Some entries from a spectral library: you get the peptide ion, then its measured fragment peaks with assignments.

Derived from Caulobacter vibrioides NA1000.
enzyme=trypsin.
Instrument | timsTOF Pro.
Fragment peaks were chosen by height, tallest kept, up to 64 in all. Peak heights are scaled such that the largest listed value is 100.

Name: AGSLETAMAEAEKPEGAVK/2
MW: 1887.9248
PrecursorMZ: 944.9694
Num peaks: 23
374.241 2 y4+
458.226 2 b5+
523.250 1
541.259 2 b6-H2O+
600.335 7 y6+
612.297 2 b7-H2O+
630.309 3 b7+
728.428 3 y7+
761.349 2 b8+
814.369 1 b9-H2O+
832.386 2 b9+
857.477 2 y8+
928.514 3 y9+
935.960 2 parent-H2O++
1057.543 2 y10+
1128.578 2 y11+
1259.623 1 y12+
1431.703 4 y14+
1673.839 1 y16+
1817.891 2 y18+
1853.904 1
1887.835 1
1888.930 100 parent+
Match probability: 99%

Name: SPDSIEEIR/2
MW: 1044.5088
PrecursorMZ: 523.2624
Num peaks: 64
224.104 7
226.150 6
236.102 7
244.165 26
256.151 7
270.107 7
272.178 54
282.108 12 b3-H2O+
288.201 18 y2+
293.650 6
300.114 10 b3+
300.155 9
300.166 22
306.144 8
326.186 11
327.094 6
336.184 14
343.667 7
352.180 7
354.184 10
356.196 24
372.183 12
375.209 8
386.183 9
387.151 7 b4+
388.152 10
417.246 20 y3+
442.237 8
444.160 7
454.235 6
457.221 10
458.211 9
468.761 6
480.227 6
503.236 9
505.762 8
514.271 30
542.234 10
546.290 46 y4+
597.304 10
604.313 32
605.862 7
644.360 6
659.368 42 y5+
671.745 6
675.353 46
677.280 6
703.312 7
703.352 19
716.411 8
728.393 7 y6-H2O+
746.357 8
746.381 43
746.393 100 y6+
772.442 12
773.427 11
815.435 12
859.465 19
860.486 19
861.435 57 y7+
940.478 12 y8-H2O+
958.485 99 y8+
1027.520 28
1044.515 42
Match probability: 99%

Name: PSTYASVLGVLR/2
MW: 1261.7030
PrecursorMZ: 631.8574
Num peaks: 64
219.112 2
250.121 2
265.118 5 TY internal
268.128 15 b3-H2O+
274.113 2
277.116 1
286.140 14 b3+
288.199 2 y2+
318.141 3
324.145 2
336.151 4
339.166 3
352.146 2
385.188 2
387.272 3 y3+
403.200 7
405.173 4
421.206 11 a4+
423.186 4 STYA internal
431.190 7 b4-H2O+
444.292 29 y4+
449.203 12 b4+
455.196 2
474.233 2
476.211 2
484.218 4
486.236 2
492.243 5 a5+
502.234 8 b5-H2O+
505.273 1
520.240 13 b5+
557.374 29 y5+
558.389 2
571.254 2
579.279 1 a6+
589.259 3
589.262 3 b6-H2O+
607.272 8 b6+
613.852 3
617.290 2
617.333 1
639.419 2 y6-NH3+
656.443 21 y6+
661.330 2
670.322 2
679.357 1
688.325 4 b7-H2O+
706.346 3 b7+
725.473 1 y7-H2O+
743.447 2
743.478 70 y7+
796.503 3 y8-H2O+
814.513 68 y8+
819.424 2 b8+
959.568 2 y9-H2O+
977.574 29 y9+
1060.616 15 y10-H2O+
1078.624 25 y10+
1079.601 1
1129.642 2
1165.662 26 y11+
1226.697 8
1244.696 10
1262.708 100 parent+
Match probability: 99%